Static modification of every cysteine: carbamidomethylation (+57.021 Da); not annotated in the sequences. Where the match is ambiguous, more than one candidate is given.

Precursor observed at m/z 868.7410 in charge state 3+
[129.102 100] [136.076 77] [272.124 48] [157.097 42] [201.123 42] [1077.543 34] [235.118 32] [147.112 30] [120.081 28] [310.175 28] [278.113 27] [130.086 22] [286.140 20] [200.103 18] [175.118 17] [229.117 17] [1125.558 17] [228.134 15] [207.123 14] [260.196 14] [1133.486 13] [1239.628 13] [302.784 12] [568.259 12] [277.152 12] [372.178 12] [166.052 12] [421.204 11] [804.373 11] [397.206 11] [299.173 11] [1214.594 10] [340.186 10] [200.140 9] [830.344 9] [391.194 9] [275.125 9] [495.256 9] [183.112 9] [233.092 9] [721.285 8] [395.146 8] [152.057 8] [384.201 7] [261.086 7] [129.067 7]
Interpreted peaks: 129.10 (a(2)), 130.09 (y(1)-NH3), 136.08 (immonium Y), 147.11 (y(1)), 157.10 (b(2)), 201.12 (DL-CO internal), 207.12 (PH-CO internal), 229.12 (DL internal), 235.12 (PH internal), 272.12 (b(3)), 275.13 (HH internal), 277.15 (IY internal), 286.14 (LDG internal), 310.18 (y(2)), 372.18 (PHH internal), 395.15 (CPH internal), 397.21 (PDAI internal), 421.20 (y(3)-H2O), 568.26 (y(4)), 1077.54 (y(9)), 1214.59 (y(10))
ID: GVDLDGIYYCPHHPDAIIEEYK
Assignment confidence: fairly high, 90%
PTMs: only the fixed ones | Molecular formula: C118H170N28O37S | Calculated monoisotopic mass: 2603.2002 Da | Intensity explained: 66% | Backbone bonds with an ion: 7 of 21 | Protein's organism: Proteus mirabilis | Order not fixed by the main ion series: G1-V2, L4-H12, P14-I18

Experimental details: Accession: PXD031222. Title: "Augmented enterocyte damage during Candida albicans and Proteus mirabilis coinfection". Species listed for the study: Candida albicans and Proteus mirabilis HI4320. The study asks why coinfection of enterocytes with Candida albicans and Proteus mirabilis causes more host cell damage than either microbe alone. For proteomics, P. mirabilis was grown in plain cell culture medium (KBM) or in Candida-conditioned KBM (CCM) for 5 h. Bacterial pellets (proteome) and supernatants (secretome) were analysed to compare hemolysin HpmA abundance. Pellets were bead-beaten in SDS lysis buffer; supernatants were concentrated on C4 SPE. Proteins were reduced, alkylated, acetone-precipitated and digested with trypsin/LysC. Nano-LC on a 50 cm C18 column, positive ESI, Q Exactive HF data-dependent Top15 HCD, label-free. Sample conditions: strain: HI4320; medium: KBM cell culture medium; treatment: none (unconditioned medium); time: 5 h. Enzymatic digestion was performed using trypsin. Spectrometer: Q Exactive HF.